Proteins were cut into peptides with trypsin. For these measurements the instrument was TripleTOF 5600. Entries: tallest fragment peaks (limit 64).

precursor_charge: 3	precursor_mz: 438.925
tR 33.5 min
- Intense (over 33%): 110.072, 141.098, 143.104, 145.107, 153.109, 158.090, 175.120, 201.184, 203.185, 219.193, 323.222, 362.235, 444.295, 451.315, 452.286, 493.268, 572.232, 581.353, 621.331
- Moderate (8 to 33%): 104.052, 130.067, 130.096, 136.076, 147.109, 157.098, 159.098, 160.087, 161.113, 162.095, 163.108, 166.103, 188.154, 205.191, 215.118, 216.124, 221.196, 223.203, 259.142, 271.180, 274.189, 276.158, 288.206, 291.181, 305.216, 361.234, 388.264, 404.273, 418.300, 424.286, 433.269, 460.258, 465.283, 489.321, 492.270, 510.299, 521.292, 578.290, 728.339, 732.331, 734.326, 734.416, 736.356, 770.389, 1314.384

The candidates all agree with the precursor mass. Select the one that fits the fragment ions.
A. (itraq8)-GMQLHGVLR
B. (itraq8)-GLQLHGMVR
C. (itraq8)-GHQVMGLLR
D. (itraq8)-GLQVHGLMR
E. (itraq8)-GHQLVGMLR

A, (itraq8)-GMQLHGVLR.

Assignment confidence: confident, 99%
Peak assignments:
ion	m/z
y1	175.120
y2	288.206
y4	444.295
y5	581.353
y5(2+)	291.181
b1	362.235
b2	493.268
b3	621.331
b4	734.416
y1-NH3	158.090
y2-NH3	271.180
a2	465.283
imm M	104.052
imm H	110.072
cleaved tag	305.216